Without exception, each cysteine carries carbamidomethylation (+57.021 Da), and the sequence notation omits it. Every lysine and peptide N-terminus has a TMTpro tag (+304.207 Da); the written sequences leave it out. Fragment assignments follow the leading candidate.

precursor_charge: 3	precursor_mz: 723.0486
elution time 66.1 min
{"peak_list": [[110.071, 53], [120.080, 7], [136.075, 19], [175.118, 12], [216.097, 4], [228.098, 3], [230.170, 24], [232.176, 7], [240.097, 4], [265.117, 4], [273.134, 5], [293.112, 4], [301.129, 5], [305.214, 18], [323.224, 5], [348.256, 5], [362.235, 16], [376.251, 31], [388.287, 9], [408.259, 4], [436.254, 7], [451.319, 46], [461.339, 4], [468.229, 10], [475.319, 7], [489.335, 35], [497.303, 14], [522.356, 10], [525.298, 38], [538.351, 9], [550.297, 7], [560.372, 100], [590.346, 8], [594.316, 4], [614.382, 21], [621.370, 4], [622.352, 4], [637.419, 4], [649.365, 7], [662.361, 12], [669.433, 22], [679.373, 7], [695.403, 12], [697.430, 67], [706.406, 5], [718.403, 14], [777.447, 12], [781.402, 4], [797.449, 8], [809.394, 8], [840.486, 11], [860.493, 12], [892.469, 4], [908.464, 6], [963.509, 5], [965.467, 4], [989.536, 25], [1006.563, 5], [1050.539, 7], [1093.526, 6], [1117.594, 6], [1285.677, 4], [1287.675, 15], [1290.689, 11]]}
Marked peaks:
* 451.319 = y1 +K
* 614.382 = y2 +Y
* 777.447 = y3 +Y
* 892.469 = y4 +D
* 963.509 = y5 +A
* 1050.539 = y6 +S
* 376.251 = b1 +A
* 489.335 = b2 +I
* 560.372 = b3 +A
* 697.430 = b4 +H
* 860.493 = b5 +Y
* 989.536 = b6 +E
* 1117.594 = b7 +Q
* 550.297 = b7-H2O^2
* 348.256 = a1
* 461.339 = a2
* 669.433 = a4
* 216.097 = int(QS)
* 265.117 = int(YE-CO)
* 273.134 = int(HY-CO)
* 293.112 = int(YE)
* 301.129 = int(HY)
* 110.071 = H immonium
* 136.075 = Y immonium
* 305.214 = intact tag
Ranking:
  AIAHYEQSADYYK, probability 99%
Modified residues: only the fixed ones
Formula: C87[13C]14H149N19[15N]4O29
Theoretical neutral mass: 2166.1243 Da
Measured neutral mass: 2166.124 Da
Residues whose order the peaks leave open: none

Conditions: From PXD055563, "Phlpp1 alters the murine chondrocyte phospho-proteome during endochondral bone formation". Sample species: Mus musculus. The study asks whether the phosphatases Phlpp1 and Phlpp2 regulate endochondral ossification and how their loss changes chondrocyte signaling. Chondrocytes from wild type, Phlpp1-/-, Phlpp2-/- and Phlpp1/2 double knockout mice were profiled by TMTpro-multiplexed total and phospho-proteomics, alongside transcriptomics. The sample: material: chondrocytes; extract: total protein (unenriched); fraction: 02. Digestion enzyme: trypsin. The mass spectrometer was Orbitrap Fusion Lumos.